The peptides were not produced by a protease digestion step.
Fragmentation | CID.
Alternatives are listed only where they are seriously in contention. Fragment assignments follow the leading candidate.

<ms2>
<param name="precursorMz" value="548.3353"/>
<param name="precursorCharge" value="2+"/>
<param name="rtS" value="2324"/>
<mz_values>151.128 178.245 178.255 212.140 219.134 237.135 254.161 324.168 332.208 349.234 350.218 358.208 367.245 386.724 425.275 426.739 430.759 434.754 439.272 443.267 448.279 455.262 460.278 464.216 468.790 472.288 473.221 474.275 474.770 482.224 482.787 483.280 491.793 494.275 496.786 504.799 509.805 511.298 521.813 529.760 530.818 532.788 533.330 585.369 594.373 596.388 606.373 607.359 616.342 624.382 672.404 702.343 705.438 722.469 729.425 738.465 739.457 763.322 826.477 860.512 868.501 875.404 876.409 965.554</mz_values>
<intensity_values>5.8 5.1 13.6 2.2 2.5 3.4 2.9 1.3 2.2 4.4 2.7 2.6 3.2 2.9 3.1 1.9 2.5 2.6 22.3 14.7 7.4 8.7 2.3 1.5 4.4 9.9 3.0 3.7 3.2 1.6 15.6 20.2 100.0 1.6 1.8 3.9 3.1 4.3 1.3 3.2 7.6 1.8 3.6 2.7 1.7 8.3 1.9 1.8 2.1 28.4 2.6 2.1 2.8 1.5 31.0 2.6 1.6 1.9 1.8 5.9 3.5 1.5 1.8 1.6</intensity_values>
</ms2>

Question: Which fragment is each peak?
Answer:
y2 219.13
internal-PR 254.16
b3-H2O 349.23
b3-NH3 350.22
y3-NH3 358.21
b3 367.25
b8-NH3++ 430.76
y8-NH3++ 434.75
b8++ 439.27
y8++ 443.27
y4-NH3 455.26
y4 472.29
b9-NH3++ 474.28
b9++ 482.79
y9-NH3++ 483.28
y9++ 491.79
b5-NH3 494.28
b5 511.30
y5 585.37
a6 596.39
b6-H2O 606.37
b6-NH3 607.36
b6 624.38
y6 672.40
y7 729.43
b8-NH3 860.51
y8-NH3 868.50
y9-NH3 965.55

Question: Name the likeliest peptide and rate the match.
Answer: LPRGSIPRSL, probability 99%

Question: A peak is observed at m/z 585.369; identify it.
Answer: m/z 585.369 is assigned as y5, that is, the last 5 residues (IPRSL), charge 1+.